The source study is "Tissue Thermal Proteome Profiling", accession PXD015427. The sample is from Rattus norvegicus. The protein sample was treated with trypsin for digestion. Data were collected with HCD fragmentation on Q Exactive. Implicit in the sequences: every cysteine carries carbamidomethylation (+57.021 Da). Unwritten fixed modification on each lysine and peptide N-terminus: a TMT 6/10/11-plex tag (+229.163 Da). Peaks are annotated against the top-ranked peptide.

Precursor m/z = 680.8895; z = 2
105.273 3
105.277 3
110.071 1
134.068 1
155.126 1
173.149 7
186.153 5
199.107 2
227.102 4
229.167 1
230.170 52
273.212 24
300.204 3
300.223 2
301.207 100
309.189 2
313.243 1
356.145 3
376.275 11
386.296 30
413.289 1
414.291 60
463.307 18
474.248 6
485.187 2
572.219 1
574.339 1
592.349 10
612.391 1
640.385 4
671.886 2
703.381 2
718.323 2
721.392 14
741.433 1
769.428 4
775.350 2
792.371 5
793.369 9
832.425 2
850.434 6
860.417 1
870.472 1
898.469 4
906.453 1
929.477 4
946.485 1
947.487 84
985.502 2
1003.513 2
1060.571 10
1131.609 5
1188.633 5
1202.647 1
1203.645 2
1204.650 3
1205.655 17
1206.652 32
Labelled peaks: 376.275 -> y1+; 463.307 -> y2+; 592.349 -> y3+; 721.392 -> y4+; 850.434 -> y5+; 947.487 -> y6+; 474.248 -> y6++; 1060.571 -> y7+; 301.207 -> b1+; 414.291 -> b2+; 640.385 -> b4+; 769.428 -> b5+; 898.469 -> b6+; 985.502 -> b7+; 574.339 -> y3-H2O+; 703.381 -> y4-H2O+; 832.425 -> y5-H2O+; 929.477 -> y6-H2O+; 273.212 -> a1+; 386.296 -> a2+; 612.391 -> a4+; 741.433 -> a5+; 870.472 -> a6+; 671.886 -> p-H2O++; 199.107 -> internal PE-CO; 227.102 -> internal PE; 356.145 -> internal PEE; 485.187 -> internal PEEE; 572.219 -> internal PEEES; 230.170 -> whole tag
Interpretation: AIPEEESK, 0.99
Elemental formula: C54[13C]8H103N11[15N]2O20
Monoisotopic mass: 1359.7651 Da
Precursor error: -0.5 ppm
Bond coverage: 7 of 7
Observed mass: 1359.764 Da
Residues whose order the peaks leave open: none